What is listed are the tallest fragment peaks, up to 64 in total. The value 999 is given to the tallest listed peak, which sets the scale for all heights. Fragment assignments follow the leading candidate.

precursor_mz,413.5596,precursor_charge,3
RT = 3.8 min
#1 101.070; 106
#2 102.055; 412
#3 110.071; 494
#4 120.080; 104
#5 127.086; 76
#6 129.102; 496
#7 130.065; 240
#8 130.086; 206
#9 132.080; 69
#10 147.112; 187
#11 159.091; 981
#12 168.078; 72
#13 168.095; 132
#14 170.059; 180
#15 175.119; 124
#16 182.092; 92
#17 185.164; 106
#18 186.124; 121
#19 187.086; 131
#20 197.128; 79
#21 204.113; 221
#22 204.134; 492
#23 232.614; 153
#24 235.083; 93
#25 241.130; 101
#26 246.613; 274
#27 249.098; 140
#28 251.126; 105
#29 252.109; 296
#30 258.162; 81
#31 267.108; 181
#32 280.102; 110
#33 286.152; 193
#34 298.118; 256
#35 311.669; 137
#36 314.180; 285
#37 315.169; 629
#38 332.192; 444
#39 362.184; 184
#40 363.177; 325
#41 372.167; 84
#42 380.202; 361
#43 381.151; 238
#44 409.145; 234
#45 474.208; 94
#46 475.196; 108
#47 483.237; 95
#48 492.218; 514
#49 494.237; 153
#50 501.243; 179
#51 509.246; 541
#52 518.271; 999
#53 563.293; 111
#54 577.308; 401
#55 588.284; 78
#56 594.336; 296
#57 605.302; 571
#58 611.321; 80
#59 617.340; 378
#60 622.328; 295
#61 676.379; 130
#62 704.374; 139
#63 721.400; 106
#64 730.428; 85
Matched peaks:
147.112 → y1
204.134 → y2
332.192 → y3
518.271 → y4
617.340 → y5
730.428 → y6
380.202 → b3
509.246 → b4
622.328 → b5
311.669 → b5^2
721.400 → b6
129.102 → y1-H2O
130.086 → y1-NH3
186.124 → y2-H2O
314.180 → y3-H2O
315.169 → y3-NH3
501.243 → y4-NH3
251.126 → y4-NH3^2
363.177 → b3-NH3
182.092 → b3-NH3^2
492.218 → b4-NH3
246.613 → b4-NH3^2
605.302 → b5-NH3
704.374 → b6-NH3
594.336 → a5
249.098 → int. HE-H2O
252.109 → int. NH
258.162 → int. VW-CO
267.108 → int. HE
286.152 → int. VW
372.167 → int. WQG
381.151 → int. NHE
494.237 → int. NHEL
101.070 → Q immonium
102.055 → E immonium
110.071 → H immonium
159.091 → W immonium
Proposed peptide: KNHELVWQGK, 0.98
Error: +0.2 ppm | Share of listed intensity explained: 76%

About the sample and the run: The digest was prepared with trypsin. Note that the instrument was Orbitrap Fusion Lumos.